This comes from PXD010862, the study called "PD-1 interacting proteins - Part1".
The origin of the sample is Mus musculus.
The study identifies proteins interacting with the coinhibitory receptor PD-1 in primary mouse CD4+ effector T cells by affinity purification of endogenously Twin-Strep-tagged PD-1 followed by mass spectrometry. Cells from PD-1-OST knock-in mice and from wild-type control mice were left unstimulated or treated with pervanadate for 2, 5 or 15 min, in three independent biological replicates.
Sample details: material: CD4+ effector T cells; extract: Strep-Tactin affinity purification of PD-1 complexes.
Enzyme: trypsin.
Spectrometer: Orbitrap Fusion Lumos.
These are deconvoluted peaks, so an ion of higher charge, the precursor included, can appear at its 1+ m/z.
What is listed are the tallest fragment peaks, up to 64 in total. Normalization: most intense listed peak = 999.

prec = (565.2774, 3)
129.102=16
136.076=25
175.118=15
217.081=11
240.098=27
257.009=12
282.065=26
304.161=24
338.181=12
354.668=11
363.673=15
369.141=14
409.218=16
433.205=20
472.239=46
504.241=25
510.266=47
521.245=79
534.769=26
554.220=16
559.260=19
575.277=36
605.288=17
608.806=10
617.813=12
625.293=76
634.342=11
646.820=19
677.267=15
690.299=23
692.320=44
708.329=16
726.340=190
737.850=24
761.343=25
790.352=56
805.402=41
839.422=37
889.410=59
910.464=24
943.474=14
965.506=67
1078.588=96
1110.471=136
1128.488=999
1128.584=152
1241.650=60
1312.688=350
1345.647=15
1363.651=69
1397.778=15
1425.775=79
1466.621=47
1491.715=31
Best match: (+57.02)-SRDTC(+57.02)IVISGESGAGK
Certainty: outside chance, 20%
Other contenders: SRD(+57.02)TC(+57.02)IVISGESGAGK (outside chance, 15%)
Ions assigned, assuming the first: 129.102: y1-18, 605.288: y7, 677.267: b5, 692.320: y8, 790.352: b6, 805.402: y9, 889.410: b7